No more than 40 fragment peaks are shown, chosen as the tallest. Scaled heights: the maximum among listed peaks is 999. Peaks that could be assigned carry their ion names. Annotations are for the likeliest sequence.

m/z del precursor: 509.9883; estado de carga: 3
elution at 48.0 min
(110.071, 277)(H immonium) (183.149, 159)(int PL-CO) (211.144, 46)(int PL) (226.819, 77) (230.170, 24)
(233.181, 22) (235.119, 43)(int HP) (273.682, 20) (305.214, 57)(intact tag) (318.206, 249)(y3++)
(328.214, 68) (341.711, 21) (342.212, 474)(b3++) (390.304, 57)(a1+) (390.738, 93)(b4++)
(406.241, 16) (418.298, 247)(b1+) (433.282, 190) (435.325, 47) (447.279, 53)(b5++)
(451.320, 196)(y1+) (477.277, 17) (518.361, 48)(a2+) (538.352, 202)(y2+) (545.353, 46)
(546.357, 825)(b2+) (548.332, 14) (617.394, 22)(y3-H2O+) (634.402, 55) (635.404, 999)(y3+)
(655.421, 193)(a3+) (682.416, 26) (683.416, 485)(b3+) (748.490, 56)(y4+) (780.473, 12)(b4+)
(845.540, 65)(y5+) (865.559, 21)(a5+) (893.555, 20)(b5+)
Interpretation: (tmtpro)-IQHPLPSK(tmtpro) [0.99]
Modifications: a TMTpro tag on the N-terminus and a TMTpro tag on K8 | Matched intensity: 88% | Cleavages seen: 7 of 7 | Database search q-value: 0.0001 | Precursor neutral mass: 1526.943 Da

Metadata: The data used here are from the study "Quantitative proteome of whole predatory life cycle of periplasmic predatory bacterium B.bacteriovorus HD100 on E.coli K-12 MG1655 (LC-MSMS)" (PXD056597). The biological source of the sample is Bdellovibrio bacteriovorus HD100. Experimental condition: strain: HD100 and K-12 MG1655; material: cell pellet; genotype: wild type; medium: Ca/HEPES buffer. Digestion protease: trypsin. MS instrument: Orbitrap Fusion Lumos.